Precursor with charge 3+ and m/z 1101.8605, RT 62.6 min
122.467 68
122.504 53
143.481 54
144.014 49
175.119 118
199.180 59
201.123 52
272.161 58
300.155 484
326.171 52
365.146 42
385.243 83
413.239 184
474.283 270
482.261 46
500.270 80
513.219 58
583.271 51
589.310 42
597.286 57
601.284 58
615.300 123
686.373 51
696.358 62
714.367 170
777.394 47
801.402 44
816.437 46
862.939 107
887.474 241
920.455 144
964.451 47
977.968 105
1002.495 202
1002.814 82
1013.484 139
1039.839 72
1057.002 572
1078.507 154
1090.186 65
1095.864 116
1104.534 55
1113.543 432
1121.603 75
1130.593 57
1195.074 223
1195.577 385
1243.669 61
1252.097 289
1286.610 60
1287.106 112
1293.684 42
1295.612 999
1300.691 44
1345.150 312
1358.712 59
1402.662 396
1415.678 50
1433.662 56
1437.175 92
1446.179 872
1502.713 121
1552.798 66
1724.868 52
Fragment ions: 1295.612 [y22²⁺] | 1446.179 [y25²⁺] | 1057.002 [y18²⁺] | 300.155 [b3] | 1113.543 [y19²⁺] | 1402.662 [y24²⁺] | 1195.577 [y20²⁺ M+1] | 1345.150 [y23²⁺] | 1252.097 [y21²⁺] | 474.283 [y3] | 887.474 [y7] | 1195.074 [y20²⁺] | 1002.495 [y8] | 413.239 [b4] | 714.367 [b7] | 1078.507 [b10] | 920.455 [y15²⁺] | 1013.484 [y17²⁺] | 615.300 [b6] | 1502.713 [y26²⁺] | 175.119 [y1] | 1095.864 [parent-H2O³⁺] | 1287.106 [y22-NH3²⁺] | 862.939 [y14²⁺] | 977.968 [y16²⁺] | 1437.175 [y25-H2O²⁺] | 385.243 [a4] | 500.270 [b5] | 1039.839 [y27³⁺] | 1552.798 [y12] | 696.358 [b7-H2O] | 1243.669 [y10] | 1286.610 [y22-H2O²⁺] | 1358.712 [y11] | 272.161 [a3] | 1130.593 [y9] | 597.286 [b6-H2O] | 1104.534 [y19-H2O²⁺] | 1724.868 [y14] | 201.123 [int(LS)] | 686.373 [a7] | 816.437 [y6] | 482.261 [b5-H2O] | 801.402 [b8] | 589.310 [y4] | 365.146 [int(SNY)]
Proposed sequence: ADLLSDVSNYISADDTAH[Carbamidomethyl]DLKDANIDWLR (confidence 0.85); or something else (confidence 0.15)
Modified residues: carbamidomethylation on H18
Error: -2.9 ppm
Share of listed intensity explained: 89%
From protein: Condensin complex subunit dpy-26 (dpy-26, G5EGE9)
Protein positions: 235-263
Measured neutral mass: 3302.560 Da
Order not shown by the fragments: A1-D2, T16-A17, N24-I25, W27-L28

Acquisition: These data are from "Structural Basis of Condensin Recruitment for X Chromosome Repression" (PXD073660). organism=Caenorhabditis elegans. Conditions of this sample: treatment: BS3 cross-linking; dose: 0.5 mM BS3; extract: in-gel trypsin digest of cross-linked bands. The proteins had been digested by trypsin. Spectra were acquired on Orbitrap Ascend.